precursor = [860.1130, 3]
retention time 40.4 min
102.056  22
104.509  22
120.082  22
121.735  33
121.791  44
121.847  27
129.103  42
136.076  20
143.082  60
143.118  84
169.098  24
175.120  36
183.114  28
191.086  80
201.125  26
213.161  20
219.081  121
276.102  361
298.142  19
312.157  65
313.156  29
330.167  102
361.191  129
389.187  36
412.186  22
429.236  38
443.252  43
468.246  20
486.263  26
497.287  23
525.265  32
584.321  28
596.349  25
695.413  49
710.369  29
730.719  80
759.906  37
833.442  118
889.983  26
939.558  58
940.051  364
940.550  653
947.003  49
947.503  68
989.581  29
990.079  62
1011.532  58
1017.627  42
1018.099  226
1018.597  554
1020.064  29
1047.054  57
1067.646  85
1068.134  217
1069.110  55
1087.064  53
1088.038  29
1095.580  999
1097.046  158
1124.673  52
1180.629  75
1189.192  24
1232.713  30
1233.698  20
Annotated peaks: y19++ (1095.580), b3 (276.102), a4 (361.191), b2 (219.081), y14++ (833.442), a2 (191.086), y21++ (1180.629), y16++ iso1 (947.503), y17++ (1011.532), y18++ (1047.054), y19-NH3++ (1087.064), y16++ (947.003), y13++ (759.906), b4 (389.187), y1 (175.120), int PAENI (525.265), y12++ (710.369), y15++ (889.983), imm(F) (120.082), imm(E) (102.056), int PAEN (412.186), int PAE (298.142)
Sequence: SMGIPAENIFVAENGQVLEFTRR
How sure: 99%
Modified residues: none; Calculated monoisotopic mass: 2577.3010 Da; Intensity explained: 40%; Backbone bonds with an ion: 11 of 22; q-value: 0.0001; Measured neutral mass: 2577.317 Da

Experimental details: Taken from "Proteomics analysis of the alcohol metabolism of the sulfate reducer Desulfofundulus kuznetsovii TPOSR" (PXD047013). Origin (species): Desulfofundulus sp. TPOSR. The sample: strain: TPOSR (DSM 110707); genome: GCF_011393055.1; material: cells; treatment: lactate (20 mM) as electron donor; time: mid-exponential phase. Digestion protease: trypsin. Recorded with HCD fragmentation (instrument: Orbitrap Exploris 480).